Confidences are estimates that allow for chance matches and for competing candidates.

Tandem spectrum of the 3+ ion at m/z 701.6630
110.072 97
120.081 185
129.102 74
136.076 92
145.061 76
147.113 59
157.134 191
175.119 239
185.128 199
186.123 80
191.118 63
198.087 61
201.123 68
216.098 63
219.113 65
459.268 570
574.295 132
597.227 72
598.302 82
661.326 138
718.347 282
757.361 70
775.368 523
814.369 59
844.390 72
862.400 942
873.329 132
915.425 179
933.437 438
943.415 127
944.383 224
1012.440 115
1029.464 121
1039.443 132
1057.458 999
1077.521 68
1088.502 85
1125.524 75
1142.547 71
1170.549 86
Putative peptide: IAFEHTDENIASGGSDGNIR
How sure: 99%
PTMs: none
Calculated monoisotopic mass: 2101.9665 Da
Error: +0.3 ppm
Explained intensity: 85%
Stretches of unproven order: I1-A2, F3-H5, T6-D7, G17-I19
What each peak is:
110.07 → immonium H
120.08 → immonium F
145.06 → int(SG)
157.13 → a2
175.12 → y1
185.13 → b2
191.12 → int(AF-CO)
198.09 → int(ASG-H2O)
216.10 → int(ASG)
219.11 → int(AF)
459.27 → y4
574.30 → y5
598.30 → b5
661.33 → y6
718.35 → y7
757.36 → y8-H2O
775.37 → y8
814.37 → b7
844.39 → y9-H2O
862.40 → y9
915.43 → y10-H2O
933.44 → y10
943.42 → b8
1029.46 → a9
1039.44 → b9-H2O
1057.46 → b9
1142.55 → y12-H2O
1170.55 → b10

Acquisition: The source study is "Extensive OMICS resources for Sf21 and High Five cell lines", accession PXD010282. Organisms in this study: Spodoptera frugiperda and Trichoplusia ni. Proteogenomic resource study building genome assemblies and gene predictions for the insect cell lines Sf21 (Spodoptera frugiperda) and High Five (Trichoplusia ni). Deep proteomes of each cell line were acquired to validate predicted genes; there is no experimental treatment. Conditions of this sample: strain: Sf21; material: cells; extract: tryptic peptides, high pH reversed-phase prefractionated; method: MaxQuant Andromeda peak list, HCD FTMS. The peptides result from digestion with trypsin. The peak lists were processed by MaxQuant, which moves fragments of known charge to their 1+ m/z.